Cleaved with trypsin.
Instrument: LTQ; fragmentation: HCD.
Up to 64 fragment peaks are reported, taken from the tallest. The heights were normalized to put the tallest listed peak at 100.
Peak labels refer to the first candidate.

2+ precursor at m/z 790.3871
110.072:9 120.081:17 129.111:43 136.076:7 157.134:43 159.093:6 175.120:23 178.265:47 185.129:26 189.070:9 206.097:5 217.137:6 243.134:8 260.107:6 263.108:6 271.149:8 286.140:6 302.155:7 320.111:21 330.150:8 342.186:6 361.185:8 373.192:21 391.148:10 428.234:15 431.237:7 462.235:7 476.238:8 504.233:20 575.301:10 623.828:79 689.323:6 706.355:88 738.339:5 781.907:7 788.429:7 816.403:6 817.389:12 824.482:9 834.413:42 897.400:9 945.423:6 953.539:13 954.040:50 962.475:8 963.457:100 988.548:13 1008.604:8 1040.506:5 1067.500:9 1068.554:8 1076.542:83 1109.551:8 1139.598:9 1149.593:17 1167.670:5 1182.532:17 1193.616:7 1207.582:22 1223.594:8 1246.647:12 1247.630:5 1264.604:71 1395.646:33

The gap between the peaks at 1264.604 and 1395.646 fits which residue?
The residue mass of methionine (M) is 131.040, which matches the gap of 131.042.

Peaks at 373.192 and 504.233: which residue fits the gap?
Gap: 131.041 | Match: methionine (M) | Residue mass: 131.040

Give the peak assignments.
120.081 = F immonium, 157.134 = a2, 175.120 = y1, 185.129 = b2, 189.070 = int. MG, 243.134 = int. IE, 302.155 = int. IMG, 320.111 = int. MGM, 361.185 = y3, 373.192 = b4, 462.235 = y4, 476.238 = a5, 504.233 = b5, 689.323 = y6-NH3, 706.355 = y6, 816.403 = y7-H2O, 817.389 = y7-NH3, 834.413 = y7, 963.457 = y8, 1076.542 = y9, 1207.582 = y10, 1264.604 = y11, 1395.646 = y12

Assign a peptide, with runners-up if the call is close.
AIMGMIEQPFTGER
Estimated probability: 99%

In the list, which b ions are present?
b2, b4 and b5.

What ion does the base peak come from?
m/z 963.457, ion y8, the last 8 residues (EQPFTGER), charge 1+.